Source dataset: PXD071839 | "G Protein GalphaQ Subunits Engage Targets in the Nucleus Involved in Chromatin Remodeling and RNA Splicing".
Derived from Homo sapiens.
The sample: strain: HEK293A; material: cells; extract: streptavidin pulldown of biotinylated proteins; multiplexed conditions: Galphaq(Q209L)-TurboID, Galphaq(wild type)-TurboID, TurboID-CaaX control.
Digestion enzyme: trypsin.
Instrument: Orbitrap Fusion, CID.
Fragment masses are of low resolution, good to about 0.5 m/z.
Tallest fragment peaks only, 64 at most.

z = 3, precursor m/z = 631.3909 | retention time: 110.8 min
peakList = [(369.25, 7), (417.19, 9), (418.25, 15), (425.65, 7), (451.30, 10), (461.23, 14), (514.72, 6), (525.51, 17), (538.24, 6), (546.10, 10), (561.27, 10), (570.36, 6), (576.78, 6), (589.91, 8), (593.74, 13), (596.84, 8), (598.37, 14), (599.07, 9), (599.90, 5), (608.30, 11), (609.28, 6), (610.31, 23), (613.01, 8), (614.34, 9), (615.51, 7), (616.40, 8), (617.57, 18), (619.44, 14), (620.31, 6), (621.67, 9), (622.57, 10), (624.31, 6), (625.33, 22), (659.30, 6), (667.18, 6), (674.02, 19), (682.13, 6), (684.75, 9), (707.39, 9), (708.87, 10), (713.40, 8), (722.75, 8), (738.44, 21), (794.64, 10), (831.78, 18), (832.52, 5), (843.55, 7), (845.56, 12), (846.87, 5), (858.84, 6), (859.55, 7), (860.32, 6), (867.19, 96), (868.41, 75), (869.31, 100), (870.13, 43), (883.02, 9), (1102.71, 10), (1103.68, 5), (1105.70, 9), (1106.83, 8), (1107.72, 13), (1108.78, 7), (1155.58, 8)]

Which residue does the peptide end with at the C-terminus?
Arginine [R].

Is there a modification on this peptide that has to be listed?
Yes, report a TMTpro tag on the N-terminus and a TMTpro tag on K1.

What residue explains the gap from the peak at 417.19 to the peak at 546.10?
The two peaks differ by 128.91; this matches glutamate (E), residue mass 129.04.

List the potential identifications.
(tmtpro)-K(tmtpro)LAQALLEQGGR
Match confidence: 99%
Other contenders: none found

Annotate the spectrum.
417.19 → y4
546.10 → y5
659.30 → y6
843.55 → y8
1155.58 → y11
369.25 → b1++
461.23 → b3++
525.51 → b4++
617.57 → b6++
674.02 → b7++
738.44 → b8++
859.55 → b11++
832.52 → b2-H2O
1102.71 → b5-H2O

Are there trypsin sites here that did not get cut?
Total missed: 1 (after K1).

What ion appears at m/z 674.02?
Peak m/z 674.02 -> b7++: the first 7 residues (KLAQALL), charge 2+.

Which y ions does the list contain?
y4, y5, y6, y8 and y11.

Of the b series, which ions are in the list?
b1, b3, b4, b6, b7, b8 and b11.